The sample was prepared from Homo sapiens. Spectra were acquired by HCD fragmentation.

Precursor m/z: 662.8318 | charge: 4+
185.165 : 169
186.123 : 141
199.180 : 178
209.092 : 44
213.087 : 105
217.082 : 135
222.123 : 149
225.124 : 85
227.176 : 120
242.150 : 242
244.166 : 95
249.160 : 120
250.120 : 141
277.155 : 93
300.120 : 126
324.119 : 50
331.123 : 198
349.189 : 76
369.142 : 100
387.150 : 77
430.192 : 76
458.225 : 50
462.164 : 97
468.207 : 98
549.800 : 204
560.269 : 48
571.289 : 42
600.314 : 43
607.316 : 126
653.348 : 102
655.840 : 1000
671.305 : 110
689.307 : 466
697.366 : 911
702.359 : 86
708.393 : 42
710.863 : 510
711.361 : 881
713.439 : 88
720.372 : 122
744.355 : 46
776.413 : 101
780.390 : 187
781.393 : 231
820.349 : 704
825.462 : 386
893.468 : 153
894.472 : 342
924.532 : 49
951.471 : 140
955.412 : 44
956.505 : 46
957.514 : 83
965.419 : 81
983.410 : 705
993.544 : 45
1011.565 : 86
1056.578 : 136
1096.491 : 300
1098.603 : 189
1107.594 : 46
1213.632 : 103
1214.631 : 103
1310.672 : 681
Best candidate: KGGETSEMYLIQPDSSVKPYRVY via the M+1 peak (high)
Calculated monoisotopic mass: 2646.3000 Da
Explained intensity: 74%
Source protein: Fibrinogen beta chain (FGB, P02675)
Species: Homo sapiens
Stretches of unproven order: K1-G2, G3-S6, I11-Q12, Y20-Y23
Peak identities: 186.123 b(2), 199.180 int LI-CO, 213.087 int PD, 217.082 int SE, 227.176 int LI, 242.150 int IQ, 249.160 int YL-CO, 277.155 int YL, 300.120 int PDS, 349.189 y(5)++, 387.150 int PDSS, 549.800 y(9)++, 560.269 b(6), 600.314 y(4), 607.316 y(10)++, 655.840 y(11)++, 671.305 b(7)-H2O, 689.307 b(7), 697.366 y(5), 710.863 y(12)-H2O++, 711.361 y(12)-NH3++, 776.413 y(13)++, 820.349 b(8), 825.462 y(6), 924.532 y(7), 965.419 b(9)-H2O, 983.410 b(9), 993.544 y(8)-H2O, 1011.565 y(8), 1096.491 b(10), 1098.603 y(9), 1213.632 y(10), 1214.631 y(10) isotope, 1310.672 y(11)